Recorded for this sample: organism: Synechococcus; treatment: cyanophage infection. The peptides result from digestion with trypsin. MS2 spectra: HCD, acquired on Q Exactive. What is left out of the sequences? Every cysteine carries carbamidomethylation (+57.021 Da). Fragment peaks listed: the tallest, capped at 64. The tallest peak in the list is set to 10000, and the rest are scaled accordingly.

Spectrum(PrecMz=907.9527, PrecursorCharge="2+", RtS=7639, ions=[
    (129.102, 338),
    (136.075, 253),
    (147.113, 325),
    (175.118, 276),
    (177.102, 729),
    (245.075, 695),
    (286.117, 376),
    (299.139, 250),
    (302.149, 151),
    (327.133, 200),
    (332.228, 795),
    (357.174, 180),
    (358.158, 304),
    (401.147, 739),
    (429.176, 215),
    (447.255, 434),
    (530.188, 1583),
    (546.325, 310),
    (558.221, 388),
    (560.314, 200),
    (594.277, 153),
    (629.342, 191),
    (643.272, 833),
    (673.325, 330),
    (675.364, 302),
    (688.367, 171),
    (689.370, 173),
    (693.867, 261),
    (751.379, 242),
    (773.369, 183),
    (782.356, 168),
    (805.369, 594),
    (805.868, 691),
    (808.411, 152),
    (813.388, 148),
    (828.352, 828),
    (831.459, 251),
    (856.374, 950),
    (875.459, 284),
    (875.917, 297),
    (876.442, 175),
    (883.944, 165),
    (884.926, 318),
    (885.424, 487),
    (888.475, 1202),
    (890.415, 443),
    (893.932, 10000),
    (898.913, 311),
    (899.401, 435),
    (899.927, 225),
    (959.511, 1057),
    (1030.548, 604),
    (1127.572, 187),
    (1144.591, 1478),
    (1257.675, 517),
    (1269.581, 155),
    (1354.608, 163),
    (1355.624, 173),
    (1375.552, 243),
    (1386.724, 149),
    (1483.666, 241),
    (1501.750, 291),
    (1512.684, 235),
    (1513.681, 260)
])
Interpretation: unassigned